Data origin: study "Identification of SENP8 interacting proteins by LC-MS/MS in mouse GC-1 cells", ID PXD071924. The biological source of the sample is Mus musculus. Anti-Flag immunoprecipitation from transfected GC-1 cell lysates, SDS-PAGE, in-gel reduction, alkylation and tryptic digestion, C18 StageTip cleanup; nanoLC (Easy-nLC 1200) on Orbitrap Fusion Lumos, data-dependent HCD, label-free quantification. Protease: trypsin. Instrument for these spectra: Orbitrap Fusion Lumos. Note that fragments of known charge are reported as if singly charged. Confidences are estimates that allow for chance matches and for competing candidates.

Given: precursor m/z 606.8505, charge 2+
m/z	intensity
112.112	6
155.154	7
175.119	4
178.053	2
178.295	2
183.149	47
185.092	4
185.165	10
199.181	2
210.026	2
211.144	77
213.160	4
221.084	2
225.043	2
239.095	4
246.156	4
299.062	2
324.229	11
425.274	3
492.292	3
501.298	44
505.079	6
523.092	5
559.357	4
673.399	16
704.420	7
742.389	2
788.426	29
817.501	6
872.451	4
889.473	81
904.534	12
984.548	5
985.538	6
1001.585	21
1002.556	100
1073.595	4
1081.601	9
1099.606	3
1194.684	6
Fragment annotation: y1 at 175.12 | y2 at 246.16 | y5 at 559.36 | y6 at 673.40 | y7 at 788.43 | y8 at 889.47 | y9 at 1002.56 | y10 at 1073.60 | b2 at 211.14 | b3 at 324.23 | b4 at 425.27 | y8-NH3 at 872.45 | y9-H2O at 984.55 | y9-NH3 at 985.54 | a1 at 112.11 | a2 at 183.15
Interpretation: [Delta:H(2)C(2)]-IALTDNSLIAR (prob. 70%)